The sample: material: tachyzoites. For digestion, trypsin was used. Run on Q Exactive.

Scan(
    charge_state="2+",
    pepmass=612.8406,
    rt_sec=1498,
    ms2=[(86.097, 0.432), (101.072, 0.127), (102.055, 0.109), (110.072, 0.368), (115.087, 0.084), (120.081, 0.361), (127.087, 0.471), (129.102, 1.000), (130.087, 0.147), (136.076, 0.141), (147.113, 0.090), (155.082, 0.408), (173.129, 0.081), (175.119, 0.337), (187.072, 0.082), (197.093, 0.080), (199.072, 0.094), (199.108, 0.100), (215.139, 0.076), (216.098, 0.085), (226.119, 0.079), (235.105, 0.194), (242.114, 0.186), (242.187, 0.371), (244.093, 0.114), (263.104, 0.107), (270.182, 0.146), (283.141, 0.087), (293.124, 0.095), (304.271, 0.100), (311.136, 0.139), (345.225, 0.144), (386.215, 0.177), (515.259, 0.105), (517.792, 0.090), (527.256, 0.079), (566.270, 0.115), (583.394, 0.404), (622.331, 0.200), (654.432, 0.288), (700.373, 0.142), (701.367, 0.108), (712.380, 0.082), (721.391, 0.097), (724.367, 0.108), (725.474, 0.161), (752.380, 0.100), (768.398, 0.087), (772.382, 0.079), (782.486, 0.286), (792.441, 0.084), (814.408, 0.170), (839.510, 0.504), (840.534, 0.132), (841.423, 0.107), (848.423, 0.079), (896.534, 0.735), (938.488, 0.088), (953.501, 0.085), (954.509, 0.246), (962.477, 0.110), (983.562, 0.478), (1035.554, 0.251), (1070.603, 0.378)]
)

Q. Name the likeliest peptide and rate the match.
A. GPSSGGGAAPVVLR, near certain, 99%

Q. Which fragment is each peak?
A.
mz,ion
86.097,immonium L/I
127.087,a2
155.082,b2
175.119,y1
242.114,b3
311.136,b4-H2O
583.394,y5
654.432,y6
725.474,y7
782.486,y8
839.510,y9
896.534,y10
983.562,y11
1070.603,y12

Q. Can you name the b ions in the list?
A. b2 and b3.

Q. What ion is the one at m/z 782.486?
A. m/z 782.486 corresponds to y8, i.e. the last 8 residues (GAAPVVLR), charge 1+.